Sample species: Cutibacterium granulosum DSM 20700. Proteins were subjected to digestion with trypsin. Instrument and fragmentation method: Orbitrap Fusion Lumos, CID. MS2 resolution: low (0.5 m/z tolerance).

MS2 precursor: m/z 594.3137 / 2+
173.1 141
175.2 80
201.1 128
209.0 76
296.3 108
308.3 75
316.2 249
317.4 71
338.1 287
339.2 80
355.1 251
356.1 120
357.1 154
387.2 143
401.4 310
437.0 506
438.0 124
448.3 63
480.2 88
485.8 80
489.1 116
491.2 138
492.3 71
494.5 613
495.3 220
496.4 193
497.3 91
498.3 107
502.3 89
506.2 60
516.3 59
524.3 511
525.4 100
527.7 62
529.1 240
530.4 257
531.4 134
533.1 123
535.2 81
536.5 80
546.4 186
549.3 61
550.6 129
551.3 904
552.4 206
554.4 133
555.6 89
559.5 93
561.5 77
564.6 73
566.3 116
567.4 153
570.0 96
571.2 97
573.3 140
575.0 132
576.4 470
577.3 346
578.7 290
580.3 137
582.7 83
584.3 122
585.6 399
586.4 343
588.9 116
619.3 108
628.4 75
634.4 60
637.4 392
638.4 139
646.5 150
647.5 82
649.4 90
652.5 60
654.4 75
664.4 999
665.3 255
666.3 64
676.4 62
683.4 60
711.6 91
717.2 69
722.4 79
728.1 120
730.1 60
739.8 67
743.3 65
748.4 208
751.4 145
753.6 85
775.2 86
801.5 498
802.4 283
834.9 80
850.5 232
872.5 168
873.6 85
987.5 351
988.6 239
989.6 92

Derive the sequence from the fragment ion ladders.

For precursor m/z 594.3137 and charge 2+: neutral mass 1186.613 Da.

y series | from C-terminus | start H2O + H+ (19.018):
y1 175.2: +156.2 = R
y2 338.1: +162.9 = Y
y4 551.3: +213.2 = perhaps G + R, or N + V (order unknown)
y5 664.4: +113.1 = L/I
y6 801.5: +137.1 = H
y7 872.5: +71.0 = A
y8 987.5: +115.0 = D
Step from the final y ion to the whole peptide (MH+): 200.1 = perhaps A + E, or L/I + S, or T + V (order unknown)

b ladder, starting at 1.007 for a proton, read from the N-terminus:
b2 201.1: +200.1 = perhaps A + E, or L/I + S, or T + V (order unknown)
b3 316.2: +115.1 = D
b4 387.2: +71.0 = A
b5 524.3: +137.1 = H
b6 637.4: +113.1 = L/I
b7 751.4: +114.0 = N
b8 850.5: +99.1 = V
The gap from the last b ion to the whole peptide (MH+, less water) is 319.1, which corresponds to perhaps R + Y (order unknown)

Reading, N- to C-terminus: <200.1>DAHLNVYR (unresolved stretches are given as masses). Each L may be isoleucine.

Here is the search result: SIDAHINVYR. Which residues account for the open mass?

- SI: calculated 200.116, observed 200.1
Whole peptide: calculated 1186.609 Da, measured 1186.613.

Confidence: firm, 99%
Explained peaks: 173.1 is a2 | 175.2 is y1 | 201.1 is b2 | 316.2 is b3 | 338.1 is y2 | 387.2 is b4 | 401.4 is y6++ | 437.0 is y7++ | 494.5 is y8++ | 506.2 is b5-H2O | 524.3 is b5 | 525.4 is b5 isotope | 551.3 is y4 | 552.4 is y4 isotope | 585.6 is prec-H2O++ | 619.3 is b6-H2O | 637.4 is b6 | 638.4 is b6 isotope | 664.4 is y5 | 665.3 is y5 isotope | 751.4 is b7 | 801.5 is y6 | 802.4 is y6 isotope | 850.5 is b8 | 872.5 is y7 | 873.6 is y7 isotope | 987.5 is y8 | 988.6 is y8 isotope